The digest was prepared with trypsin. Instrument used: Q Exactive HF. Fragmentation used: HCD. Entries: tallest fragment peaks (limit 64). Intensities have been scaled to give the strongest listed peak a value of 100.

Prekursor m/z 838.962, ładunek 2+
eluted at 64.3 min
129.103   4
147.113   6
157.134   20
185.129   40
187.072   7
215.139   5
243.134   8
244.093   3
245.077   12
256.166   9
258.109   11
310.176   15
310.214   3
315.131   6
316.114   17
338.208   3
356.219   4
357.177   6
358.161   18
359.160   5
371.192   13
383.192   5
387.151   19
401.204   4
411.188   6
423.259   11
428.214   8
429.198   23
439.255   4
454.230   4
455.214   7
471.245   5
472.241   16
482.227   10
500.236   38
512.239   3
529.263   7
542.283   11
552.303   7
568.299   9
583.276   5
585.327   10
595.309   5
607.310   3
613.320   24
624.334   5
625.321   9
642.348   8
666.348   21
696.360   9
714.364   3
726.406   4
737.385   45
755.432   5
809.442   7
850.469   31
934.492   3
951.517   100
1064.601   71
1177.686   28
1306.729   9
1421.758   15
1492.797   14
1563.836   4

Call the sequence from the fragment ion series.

The precursor, m/z 838.962 with charge state 2+, has neutral mass 1675.909 Da.

y series, read from the C-terminus, beginning at water plus a proton (19.018):
y1 147.113: +128.095 = K
y2 310.176: +163.063 = Y
y3 423.259: +113.083 = L/I
y4 552.303: +129.044 = E
y5 666.348: +114.045 = N
y6 737.385: +71.037 = A
y7 850.469: +113.084 = L/I
y8 951.517: +101.048 = T
y9 1064.601: +113.084 = L/I
y10 1177.686: +113.085 = L/I
y11 1306.729: +129.043 = E
y12 1421.758: +115.029 = D
y13 1492.797: +71.039 = A
y14 1563.836: +71.039 = A
Subtract the last y ion from the whole peptide (MH+): 113.08 = L/I

From a start of one proton (1.007), the b ions read from the N-terminal end:
b2 185.129: +184.122 = possibly A + L/I (order not shown)
b3 256.166: +71.037 = A
b4 371.192: +115.026 = D
b5 500.236: +129.044 = E
b6 613.320: +113.084 = L/I
b7 726.406: +113.086 = L/I

The peptide comes out as IAADELITLANELYK, calculated mass 1675.903 Da. The masses do not tell L from I, so that choice is not read from the ladders.

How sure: 0.99
Peaks accounted for: 951.517 (y8) | 1064.601 (y9) | 737.385 (y6) | 185.129 (b2) | 500.236 (b5) | 850.469 (y7) | 1177.686 (y10) | 613.320 (b6) | 429.198 (int. ADEL) | 666.348 (y5) | 157.134 (a2) | 387.151 (int. AADE) | 358.161 (int. DEL) | 316.114 (int. ADE) | 472.241 (a5) | 1421.758 (y12) | 310.176 (y2) | 1492.797 (y13) | 371.192 (b4) | 245.077 (int. DE) | 423.259 (y3) | 258.109 (int. AAD) | 482.227 (b5-H2O) | 585.327 (a6) | 1306.729 (y11) | 256.166 (b3) | 428.214 (int. LANE) | 243.134 (int. EL) | 552.303 (y4) | 187.072 (int. AD) | 809.442 (b8-H2O) | 147.113 (y1) | 357.177 (int. NEL) | 315.131 (int. ANE) | 471.245 (int. DELI) | 215.139 (int. IT) | 595.309 (b6-H2O) | 356.219 (int. ELI) | 1563.836 (y14) | 129.103 (y1-H2O) | 726.406 (b7) | 244.093 (int. NE) | 338.208 (int. ELI-H2O) | 934.492 (y8-NH3)